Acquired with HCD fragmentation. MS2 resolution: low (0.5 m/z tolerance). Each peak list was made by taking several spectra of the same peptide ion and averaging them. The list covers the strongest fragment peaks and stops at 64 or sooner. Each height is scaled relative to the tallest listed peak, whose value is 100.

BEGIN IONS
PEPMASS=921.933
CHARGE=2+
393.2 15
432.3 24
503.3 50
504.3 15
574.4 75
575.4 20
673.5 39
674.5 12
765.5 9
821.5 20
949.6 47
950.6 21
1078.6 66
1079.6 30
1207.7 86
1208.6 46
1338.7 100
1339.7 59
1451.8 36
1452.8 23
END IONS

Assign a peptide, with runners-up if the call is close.
DYLLMEEEFVAAQER
Posterior probability: 0.99

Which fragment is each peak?
y3: 432.3
y4: 503.3
y5: 574.4
y6: 673.5
y8: 949.6
y9: 1078.6
y10: 1207.7
y11: 1338.7
y12: 1451.8
b6: 765.5
y4 iso1: 504.3
y5 iso1: 575.4
y6 iso1: 674.5
y8 iso1: 950.6
y9 iso1: 1079.6
y10 iso1: 1208.6
y11 iso1: 1339.7
y12 iso1: 1452.8